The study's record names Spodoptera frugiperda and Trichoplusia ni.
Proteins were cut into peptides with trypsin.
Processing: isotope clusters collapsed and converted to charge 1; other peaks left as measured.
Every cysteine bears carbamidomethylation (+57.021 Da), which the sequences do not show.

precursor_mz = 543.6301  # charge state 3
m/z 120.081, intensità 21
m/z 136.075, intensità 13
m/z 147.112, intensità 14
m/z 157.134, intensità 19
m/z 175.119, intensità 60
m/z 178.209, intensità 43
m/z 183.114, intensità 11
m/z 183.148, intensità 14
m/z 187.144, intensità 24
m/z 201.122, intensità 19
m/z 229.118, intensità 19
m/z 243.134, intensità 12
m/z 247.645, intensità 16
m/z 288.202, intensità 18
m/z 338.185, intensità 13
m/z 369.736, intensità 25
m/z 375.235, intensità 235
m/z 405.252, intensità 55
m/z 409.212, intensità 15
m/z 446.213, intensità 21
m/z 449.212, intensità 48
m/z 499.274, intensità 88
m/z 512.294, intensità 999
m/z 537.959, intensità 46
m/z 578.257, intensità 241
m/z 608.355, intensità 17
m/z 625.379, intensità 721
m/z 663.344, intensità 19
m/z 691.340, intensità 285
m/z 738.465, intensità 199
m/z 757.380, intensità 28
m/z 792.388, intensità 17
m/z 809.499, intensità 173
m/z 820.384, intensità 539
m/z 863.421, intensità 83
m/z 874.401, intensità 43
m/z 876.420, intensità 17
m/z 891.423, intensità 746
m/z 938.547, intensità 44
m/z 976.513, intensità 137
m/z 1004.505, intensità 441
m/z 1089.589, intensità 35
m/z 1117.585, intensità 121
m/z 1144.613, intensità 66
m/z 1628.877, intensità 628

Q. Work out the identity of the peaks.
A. 136.075: immonium Y, 175.119: y1+, 183.114: internal SL-H2O, 201.122: internal SL, 243.134: internal EL, 247.645: y4-H2O++, 288.202: y2+, 338.185: internal IHS, 369.736: y6++, 375.235: y3+, 405.252: y7++, 446.213: b7++, 449.212: b3+, 512.294: y4+, 537.959: precursor-NH3+++, 578.257: b4+, 608.355: y5-NH3+, 625.379: y5+, 663.344: a5+, 691.340: b5+, 738.465: y6+, 792.388: a6+, 809.499: y7+, 820.384: b6+, 863.421: a7+, 874.401: b7-NH3+, 891.423: b7+, 938.547: y8+, 976.513: a8+, 1004.505: b8+, 1089.589: a9+, 1117.585: b9+, 1628.877: precursor+

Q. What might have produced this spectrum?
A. RYEELEAIIHSLR
Match probability: 0.99
Alternative assignments: none found

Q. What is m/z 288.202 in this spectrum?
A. Peak m/z 288.202 -> y2+: the last 2 residues (LR), charge 1+.

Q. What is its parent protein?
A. Eukaryotic translation initiation factor 3 subunit C (LOC118274724, A0A2H1V5U3, Spodoptera frugiperda), residues 50 to 62; it is shared, with other genes numbering 1.